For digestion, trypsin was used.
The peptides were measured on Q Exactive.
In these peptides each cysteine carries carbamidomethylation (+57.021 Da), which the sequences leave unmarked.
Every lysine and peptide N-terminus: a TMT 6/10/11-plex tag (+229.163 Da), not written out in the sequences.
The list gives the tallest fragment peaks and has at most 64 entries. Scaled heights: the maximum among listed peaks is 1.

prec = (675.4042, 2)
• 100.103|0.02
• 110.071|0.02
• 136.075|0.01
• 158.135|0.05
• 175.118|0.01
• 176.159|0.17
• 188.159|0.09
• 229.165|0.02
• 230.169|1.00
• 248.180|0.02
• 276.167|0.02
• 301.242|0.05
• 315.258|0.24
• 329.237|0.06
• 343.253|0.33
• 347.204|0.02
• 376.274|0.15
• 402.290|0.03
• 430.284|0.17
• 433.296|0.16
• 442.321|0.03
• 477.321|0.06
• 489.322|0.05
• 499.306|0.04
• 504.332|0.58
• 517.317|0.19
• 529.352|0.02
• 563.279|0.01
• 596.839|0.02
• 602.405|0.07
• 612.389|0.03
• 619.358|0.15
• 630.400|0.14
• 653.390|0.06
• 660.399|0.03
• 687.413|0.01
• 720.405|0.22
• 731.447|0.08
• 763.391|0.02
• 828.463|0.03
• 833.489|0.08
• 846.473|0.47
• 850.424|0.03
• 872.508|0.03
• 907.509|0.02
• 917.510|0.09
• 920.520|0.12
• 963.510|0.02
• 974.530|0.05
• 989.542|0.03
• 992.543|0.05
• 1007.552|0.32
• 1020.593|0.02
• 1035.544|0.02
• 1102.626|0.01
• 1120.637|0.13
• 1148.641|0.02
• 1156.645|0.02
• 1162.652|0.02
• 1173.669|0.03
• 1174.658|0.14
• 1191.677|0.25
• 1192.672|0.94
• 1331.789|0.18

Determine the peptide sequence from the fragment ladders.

The precursor at m/z 675.4042 with charge 2+ has a neutral mass of 1348.794 Da.

Series: y; read from: C-terminus; start: water plus a proton (19.018):
y1 376.274: +357.256 = K(+229.16)
y2 433.296: +57.022 = G
y3 504.332: +71.036 = A
y4 619.358: +115.026 = D
y5 720.405: +101.047 = T
y6 833.489: +113.084 = L/I
y7 920.520: +87.031 = S
y8 1007.552: +87.032 = S
Difference between MH+ and the last y ion: 342.25 = L/I with the terminal +229.16

b-ion series, N-terminus onward, starting at 1.007 (a proton):
b1 343.253: +342.246 = L/I with the terminal +229.16
b2 430.284: +87.031 = S
b3 517.317: +87.033 = S
b4 630.400: +113.083 = L/I
b5 731.447: +101.047 = T
b6 846.473: +115.026 = D
b7 917.510: +71.037 = A
b8 974.530: +57.020 = G
Remainder from the last b ion to MH+ minus water: 357.26 = K(+229.16)

Answer: the peptide is LSSLTDAGK, with calculated mass 1348.797 Da. These steps cannot tell L from I.

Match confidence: 0.99
Annotation: y1 (376.274), y2 (433.296), y3 (504.332), y4 (619.358), y5 (720.405), y6 (833.489), y7 (920.520), y8 (1007.552), b1 (343.253), b2 (430.284), b3 (517.317), b4 (630.400), b5 (731.447), b6 (846.473), b7 (917.510), b8 (974.530), y8-H2O (989.542), b3-H2O (499.306), b4-H2O (612.389), b6-H2O (828.463), a1 (315.258), a2 (402.290), a3 (489.322), a4 (602.405), cleaved tag (230.169)